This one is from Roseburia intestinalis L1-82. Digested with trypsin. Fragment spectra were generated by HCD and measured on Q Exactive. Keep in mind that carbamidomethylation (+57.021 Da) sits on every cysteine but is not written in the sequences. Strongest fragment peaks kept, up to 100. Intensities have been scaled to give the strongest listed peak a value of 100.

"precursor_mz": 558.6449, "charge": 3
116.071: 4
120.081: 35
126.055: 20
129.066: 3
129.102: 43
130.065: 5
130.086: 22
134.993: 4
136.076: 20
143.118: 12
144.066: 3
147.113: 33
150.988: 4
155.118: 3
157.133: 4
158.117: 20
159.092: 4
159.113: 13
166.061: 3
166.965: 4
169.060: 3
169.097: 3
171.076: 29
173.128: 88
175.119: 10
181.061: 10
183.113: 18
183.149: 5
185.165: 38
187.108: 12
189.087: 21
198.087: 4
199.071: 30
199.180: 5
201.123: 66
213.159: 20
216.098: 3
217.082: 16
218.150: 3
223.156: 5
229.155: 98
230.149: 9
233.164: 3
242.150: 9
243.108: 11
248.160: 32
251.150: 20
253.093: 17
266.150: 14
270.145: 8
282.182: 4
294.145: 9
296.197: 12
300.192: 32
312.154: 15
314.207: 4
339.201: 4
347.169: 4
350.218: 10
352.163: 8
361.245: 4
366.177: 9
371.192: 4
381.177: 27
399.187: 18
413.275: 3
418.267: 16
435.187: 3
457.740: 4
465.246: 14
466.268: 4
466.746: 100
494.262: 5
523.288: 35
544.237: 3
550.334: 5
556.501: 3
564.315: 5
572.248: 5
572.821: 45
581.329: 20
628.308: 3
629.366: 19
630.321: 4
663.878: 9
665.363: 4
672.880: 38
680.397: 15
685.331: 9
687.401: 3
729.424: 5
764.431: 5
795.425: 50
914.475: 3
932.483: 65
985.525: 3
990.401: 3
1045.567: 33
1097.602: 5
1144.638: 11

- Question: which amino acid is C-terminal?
  That is lysine (K).

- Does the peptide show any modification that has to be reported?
  No.

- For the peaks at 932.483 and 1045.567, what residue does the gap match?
  Spacing 113.084 -> leucine or isoleucine (L/I), residue mass 113.084.

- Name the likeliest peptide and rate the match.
  ESLSIVLHDVYGLTK
How sure: 99%

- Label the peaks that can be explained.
  116.071 = y2-17(2+), 129.102 = y1-18, 130.086 = y1-17, 136.076 = imm Y, 147.113 = y1, 185.165 = int(IV-28), 189.087 = a2, 199.071 = b2-18, 201.123 = y4-17(2+), 213.159 = int(IV), 217.082 = b2, 223.156 = int(LH-28), 230.149 = y2-18, 248.160 = y2, 251.150 = int(LH), 253.093 = int(HD), 282.182 = int(SIV-18), 296.197 = int(LSI-18), 300.192 = int(SIV), 312.154 = b3-18, 314.207 = int(LSI), 350.218 = int(VLH), 352.163 = int(HDV), 361.245 = y3, 366.177 = int(LHD), 399.187 = b4-18, 413.275 = int(LSIV), 418.267 = y4, 435.187 = int(DVYG), 457.740 = y8-18(2+), 465.246 = int(VLHD), 466.746 = y8(2+), 523.288 = y9(2+), 572.821 = y10(2+), 581.329 = y5, 629.366 = y11(2+), 663.878 = y12-18(2+), 672.880 = y12(2+), 680.397 = y6, 729.424 = y13(2+), 764.431 = y14-17(2+), 795.425 = y7, 914.475 = y8-18, 932.483 = y8, 1045.567 = y9, 1144.638 = y10

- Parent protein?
  IgA Peptidase M64 (ROSINTL182_09065, C7GGJ7), residues 398 to 412; it is shared, with other genes numbering 1.

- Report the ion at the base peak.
  The annotation at m/z 466.746 is y8(2+), which stands for the last 8 residues (HDVYGLTK), charge 2+.